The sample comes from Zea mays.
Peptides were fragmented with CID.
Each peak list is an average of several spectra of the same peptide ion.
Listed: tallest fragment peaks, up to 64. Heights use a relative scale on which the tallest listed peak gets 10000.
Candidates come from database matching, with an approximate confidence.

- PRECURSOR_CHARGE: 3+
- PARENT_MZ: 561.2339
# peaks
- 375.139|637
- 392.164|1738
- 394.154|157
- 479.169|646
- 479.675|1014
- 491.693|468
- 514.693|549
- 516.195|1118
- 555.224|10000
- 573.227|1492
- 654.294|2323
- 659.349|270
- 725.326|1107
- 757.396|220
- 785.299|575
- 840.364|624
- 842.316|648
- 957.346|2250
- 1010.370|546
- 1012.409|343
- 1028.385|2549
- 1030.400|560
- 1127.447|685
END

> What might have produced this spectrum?
* DREDGPDGDAVYGC[+57.0215]R, secure, 99%

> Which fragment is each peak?
392.164	y3 +GC[+57.0215]R
555.224	y4 +Y
654.294	y5 +V
725.326	y6 +A
840.364	y7 +D
1012.409	y9 +DG
516.195	b4
573.227	b5 +G
785.299	b7 +PD
842.316	b8 +G
957.346	b9 +D
479.169	b9++
1028.385	b10 +A
514.693	b10++
1127.447	b11 +V
375.139	y3-NH3
1010.370	b10-H2O

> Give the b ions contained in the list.
b4, b5, b7, b8, b9, b10 and b11.